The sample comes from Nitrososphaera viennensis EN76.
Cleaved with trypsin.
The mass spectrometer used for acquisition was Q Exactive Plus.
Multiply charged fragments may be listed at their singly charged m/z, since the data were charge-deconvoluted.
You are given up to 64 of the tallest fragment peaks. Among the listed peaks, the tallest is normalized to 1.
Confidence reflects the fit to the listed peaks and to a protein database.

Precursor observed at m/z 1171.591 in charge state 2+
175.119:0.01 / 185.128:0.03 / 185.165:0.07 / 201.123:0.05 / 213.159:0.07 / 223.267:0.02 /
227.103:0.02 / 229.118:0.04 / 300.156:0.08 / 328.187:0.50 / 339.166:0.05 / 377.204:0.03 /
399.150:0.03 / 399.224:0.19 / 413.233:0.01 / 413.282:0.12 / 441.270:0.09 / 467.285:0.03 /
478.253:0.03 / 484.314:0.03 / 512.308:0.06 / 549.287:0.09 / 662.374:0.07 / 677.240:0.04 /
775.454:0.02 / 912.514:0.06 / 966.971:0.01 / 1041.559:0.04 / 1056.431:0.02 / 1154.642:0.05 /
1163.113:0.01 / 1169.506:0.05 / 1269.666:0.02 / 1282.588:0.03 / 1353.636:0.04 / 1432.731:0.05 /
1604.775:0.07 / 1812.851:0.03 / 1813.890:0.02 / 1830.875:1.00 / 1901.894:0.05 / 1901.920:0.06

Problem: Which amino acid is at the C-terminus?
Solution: Lysine (K)

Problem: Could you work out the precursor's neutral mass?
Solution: Evaluating 2 × (m/z − 1.00728) gives 2341.167 Da.

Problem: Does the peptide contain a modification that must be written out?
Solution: Modifications to report: none.

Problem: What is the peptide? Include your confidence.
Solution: LVDIAPEGDYDIEHIIATTEK
Confidence in the match: 0.99

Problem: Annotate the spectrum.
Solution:
- 185.128: int IA
- 185.165: a2
- 201.123: int DI-CO
- 213.159: b2
- 227.103: int PE
- 229.118: int DI
- 300.156: int DIA
- 328.187: b3
- 377.204: y3
- 399.150: int PEGD
- 399.224: int VDIA
- 441.270: b4
- 478.253: y4
- 484.314: a5
- 512.308: b5
- 549.287: y5
- 662.374: y6
- 677.240: int PEGDYD
- 775.454: y7
- 912.514: y8
- 1041.559: y9
- 1154.642: y10
- 1269.666: y11
- 1432.731: y12
- 1604.775: y14
- 1812.851: y16-H2O
- 1830.875: y16
- 1901.920: y17

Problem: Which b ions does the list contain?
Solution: b2, b3, b4 and b5.